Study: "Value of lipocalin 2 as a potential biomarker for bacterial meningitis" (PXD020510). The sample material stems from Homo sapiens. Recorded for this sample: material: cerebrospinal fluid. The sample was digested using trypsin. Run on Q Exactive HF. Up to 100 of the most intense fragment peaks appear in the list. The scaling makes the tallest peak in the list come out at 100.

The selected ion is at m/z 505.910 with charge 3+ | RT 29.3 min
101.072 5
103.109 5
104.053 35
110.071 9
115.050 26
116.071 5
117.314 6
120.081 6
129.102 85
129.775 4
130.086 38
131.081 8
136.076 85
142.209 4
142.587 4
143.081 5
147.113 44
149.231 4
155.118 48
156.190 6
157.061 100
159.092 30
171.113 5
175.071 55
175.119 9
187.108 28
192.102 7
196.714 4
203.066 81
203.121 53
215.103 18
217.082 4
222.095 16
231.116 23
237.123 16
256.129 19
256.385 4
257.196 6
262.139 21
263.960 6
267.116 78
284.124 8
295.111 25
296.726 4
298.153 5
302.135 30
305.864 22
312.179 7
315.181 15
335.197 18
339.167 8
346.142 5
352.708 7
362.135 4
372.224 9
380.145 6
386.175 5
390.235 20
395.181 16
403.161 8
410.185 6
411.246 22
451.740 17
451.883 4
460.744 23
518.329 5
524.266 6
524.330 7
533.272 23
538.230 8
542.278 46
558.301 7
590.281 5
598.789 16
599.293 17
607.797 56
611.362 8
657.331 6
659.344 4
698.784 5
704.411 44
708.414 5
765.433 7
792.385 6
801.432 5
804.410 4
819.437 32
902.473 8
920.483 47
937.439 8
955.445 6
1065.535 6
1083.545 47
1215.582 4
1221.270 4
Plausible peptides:
  SDVMYTDWKKDK | 99%
Calculated mass: 1514.7075 Da; Explained intensity: 70%; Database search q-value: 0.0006; Source protein: Alpha-1-acid glycoprotein 2 (ORM2, P19652); Position in protein: 171-182; Organism: Homo sapiens; Observed mass: 1514.708 Da; Residues the ladder does not order: S1-D2
Assignments: y1-H2O at 129.102 | imm(Y) at 136.076 | b2 at 203.066 | int(MY-CO) at 267.116 | y9²⁺ at 607.797 | a2 at 175.071 | int(VM-CO) at 203.121 | y7 at 920.483 | y8 at 1083.545 | y8²⁺ at 542.278 | y1 at 147.113 | y5 at 704.411 | y1-NH3 at 130.086 | imm(M) at 104.053 | y6 at 819.437 | imm(W) at 159.092 | b3 at 302.135 | y3-NH3²⁺ at 187.108 | int(MY) at 295.111 | int(VM) at 231.116 | y8-H2O²⁺ at 533.272 | y7²⁺ at 460.744 | y2 at 262.139 | y3 at 390.235 | int(DV) at 215.103 | y9-H2O²⁺ M+1 at 599.293 | y7-H2O²⁺ at 451.740 | y9-H2O²⁺ at 598.789 | int(WK) at 315.181 | y3-H2O at 372.224 | y7-H2O at 902.473 | b3-H2O at 284.124 | int(TDW) at 403.161 | int(DWKK) at 558.301 | y5²⁺ at 352.708 | y8-H2O at 1065.535 | int(YTD) at 380.145 | int(KK) at 257.196 | y10²⁺ at 657.331 | int(DVM) at 346.142 | y4 at 518.329 | y6-H2O at 801.432 | int(YTD-H2O) at 362.135 | int(TD) at 217.082
Another precursor seems to contribute: QEYDESGPSIVHR (3+, m/z 506.24): y1 at 175.119 | y2 at 312.179 | y3 at 411.246 | y4 at 524.330 | y5 at 611.362 | y6 at 708.414 | y7 at 765.433